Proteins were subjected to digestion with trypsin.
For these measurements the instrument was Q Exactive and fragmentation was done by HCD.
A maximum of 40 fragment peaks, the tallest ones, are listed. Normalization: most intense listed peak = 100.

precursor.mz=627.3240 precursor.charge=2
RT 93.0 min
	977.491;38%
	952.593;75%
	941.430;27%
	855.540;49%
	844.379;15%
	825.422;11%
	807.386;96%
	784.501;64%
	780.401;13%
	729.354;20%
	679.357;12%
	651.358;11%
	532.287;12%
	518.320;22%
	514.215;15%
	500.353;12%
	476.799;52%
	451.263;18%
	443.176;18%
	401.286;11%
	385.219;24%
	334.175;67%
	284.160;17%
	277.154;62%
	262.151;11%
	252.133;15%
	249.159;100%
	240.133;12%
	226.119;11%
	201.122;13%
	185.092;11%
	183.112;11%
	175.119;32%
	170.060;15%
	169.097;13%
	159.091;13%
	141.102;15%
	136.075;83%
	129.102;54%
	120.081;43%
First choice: YLGLPSEEAFK (0.90)
Modified residues: none; Formula: C59H88N12O18; Monoisotopic mass: 1252.6340 Da; Precursor error: -0.4 ppm; Share of listed intensity explained: 48%; Measured neutral mass: 1252.633 Da
Labelled peaks: 807.386 is y7 | 977.491 is y9 | 277.154 is b2 | 334.175 is b3 | 129.102 is y1-H2O | 249.159 is a2 | 185.092 is internal PS | 443.176 is internal PSEE | 514.215 is internal PSEEA | 120.081 is F immonium | 136.075 is Y immonium